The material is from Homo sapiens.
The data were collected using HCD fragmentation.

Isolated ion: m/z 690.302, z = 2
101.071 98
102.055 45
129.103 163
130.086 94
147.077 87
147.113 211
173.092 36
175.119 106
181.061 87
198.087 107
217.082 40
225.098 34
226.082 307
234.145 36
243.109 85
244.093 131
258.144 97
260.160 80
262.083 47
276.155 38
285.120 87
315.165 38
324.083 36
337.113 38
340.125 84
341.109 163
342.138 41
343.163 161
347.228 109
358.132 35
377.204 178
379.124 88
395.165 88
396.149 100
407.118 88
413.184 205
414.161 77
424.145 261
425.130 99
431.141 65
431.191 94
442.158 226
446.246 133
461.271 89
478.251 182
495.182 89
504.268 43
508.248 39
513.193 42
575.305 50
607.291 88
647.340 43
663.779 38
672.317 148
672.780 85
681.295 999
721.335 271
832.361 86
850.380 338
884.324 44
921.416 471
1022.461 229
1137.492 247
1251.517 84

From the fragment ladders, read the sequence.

The neutral mass is 1378.589 Da for the 2+ precursor at m/z 690.302.

Here is the y series, read from the C-terminus and starting from water plus a proton (19.018):
y1 147.113: +128.095 = K
y2 276.155: +129.042 = E
y3 377.204: +101.049 = T
y4 478.251: +101.047 = T
y5 607.291: +129.040 = E
y6 721.335: +114.044 = N
y7 850.380: +129.045 = E
y8 921.416: +71.036 = A
y9 1022.461: +101.045 = T
y10 1137.492: +115.031 = D
The gap from the last y ion to the whole peptide (MH+) is 242.10, which corresponds to tentatively N + Q, order unknown

The b series is read from the N-terminus and starts from a proton (1.007):
b2 243.109: +242.102 = tentatively N + Q, order unknown
b3 358.132: +115.023 = D

That gives [242.102 Da]DTAENETTEK; these steps do not settle the rest.

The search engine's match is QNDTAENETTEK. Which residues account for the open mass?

The gap of 242.102 is QN, calculated 242.102.
The whole peptide comes to 1378.585 Da, against 1378.589 measured.

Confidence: 0.99
Fragment assignments:
m/z 101.07: a1
m/z 102.06: imm E
m/z 129.10: y1-H2O
m/z 130.09: y1-NH3
m/z 147.11: y1
m/z 173.09: TA internal
m/z 217.08: DT internal
m/z 225.10: b2-H2O
m/z 226.08: b2-NH3
m/z 243.11: b2
m/z 244.09: EN internal
m/z 258.14: y2-H2O
m/z 276.16: y2
m/z 340.13: b3-H2O
m/z 341.11: b3-NH3
m/z 358.13: b3
m/z 377.20: y3
m/z 442.16: b4-NH3
m/z 478.25: y4
m/z 513.19: b5-NH3
m/z 607.29: y5
m/z 681.30: parent-H2O++
m/z 721.34: y6
m/z 832.36: y7-H2O
m/z 850.38: y7
m/z 921.42: y8
m/z 1022.46: y9
m/z 1137.49: y10